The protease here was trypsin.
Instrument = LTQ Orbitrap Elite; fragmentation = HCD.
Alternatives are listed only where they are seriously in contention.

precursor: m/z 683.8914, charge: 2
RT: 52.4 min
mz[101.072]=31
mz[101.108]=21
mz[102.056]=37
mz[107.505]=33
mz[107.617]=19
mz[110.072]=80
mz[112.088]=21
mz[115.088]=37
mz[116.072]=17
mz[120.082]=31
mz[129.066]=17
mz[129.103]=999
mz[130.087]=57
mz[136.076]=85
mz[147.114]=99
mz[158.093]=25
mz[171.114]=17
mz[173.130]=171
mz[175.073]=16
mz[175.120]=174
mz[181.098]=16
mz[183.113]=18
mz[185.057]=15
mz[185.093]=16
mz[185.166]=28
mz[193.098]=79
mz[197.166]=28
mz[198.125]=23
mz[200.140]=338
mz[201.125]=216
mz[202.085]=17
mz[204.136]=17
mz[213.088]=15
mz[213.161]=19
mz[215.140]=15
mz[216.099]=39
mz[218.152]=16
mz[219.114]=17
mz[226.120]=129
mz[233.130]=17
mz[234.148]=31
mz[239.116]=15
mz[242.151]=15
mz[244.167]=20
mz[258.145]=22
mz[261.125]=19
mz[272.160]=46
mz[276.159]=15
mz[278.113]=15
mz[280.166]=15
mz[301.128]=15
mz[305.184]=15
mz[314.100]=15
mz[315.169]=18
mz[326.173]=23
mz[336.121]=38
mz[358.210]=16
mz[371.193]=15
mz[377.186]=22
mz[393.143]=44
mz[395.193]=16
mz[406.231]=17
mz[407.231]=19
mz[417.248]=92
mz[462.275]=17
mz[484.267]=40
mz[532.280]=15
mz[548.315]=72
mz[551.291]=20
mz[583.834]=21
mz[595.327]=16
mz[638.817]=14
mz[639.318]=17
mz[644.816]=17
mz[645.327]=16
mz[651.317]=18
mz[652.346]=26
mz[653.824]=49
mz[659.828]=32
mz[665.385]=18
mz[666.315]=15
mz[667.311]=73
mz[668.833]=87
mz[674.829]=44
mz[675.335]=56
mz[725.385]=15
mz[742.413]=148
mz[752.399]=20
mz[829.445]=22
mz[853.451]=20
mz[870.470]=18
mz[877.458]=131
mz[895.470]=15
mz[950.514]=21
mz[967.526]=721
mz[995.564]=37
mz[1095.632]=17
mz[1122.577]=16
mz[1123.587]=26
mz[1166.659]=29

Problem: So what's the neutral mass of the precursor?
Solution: M = (m/z − 1.00728) × 2 = 1365.768 Da.

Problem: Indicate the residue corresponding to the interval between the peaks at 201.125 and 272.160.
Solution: The difference is 71.035, which corresponds to alanine (A), residue mass 71.037.

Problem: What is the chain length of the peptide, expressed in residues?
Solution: It contains 12 residues.

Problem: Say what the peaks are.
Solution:
m/z 101.072: imm(Q)
m/z 101.108: imm(K)
m/z 102.056: imm(E)
m/z 112.088: imm(R-NH3)
m/z 158.093: y1-NH3+
m/z 173.130: a2+
m/z 175.120: y1+
m/z 183.113: b2-H2O+
m/z 201.125: b2+
m/z 244.167: a3+
m/z 272.160: b3+
m/z 326.173: internal PID
m/z 417.248: y3+
m/z 484.267: y8++
m/z 532.280: y4+
m/z 548.315: y9++
m/z 583.834: y10++
m/z 725.385: y6-NH3+
m/z 742.413: y6+
m/z 853.451: y7-NH3+
m/z 870.470: y7+
m/z 967.526: y8+
m/z 1166.659: y10+

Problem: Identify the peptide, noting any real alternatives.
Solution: SLAKPQPIDLER [0.99]

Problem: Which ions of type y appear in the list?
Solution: y1, y3, y4, y6, y7, y8, y9 and y10.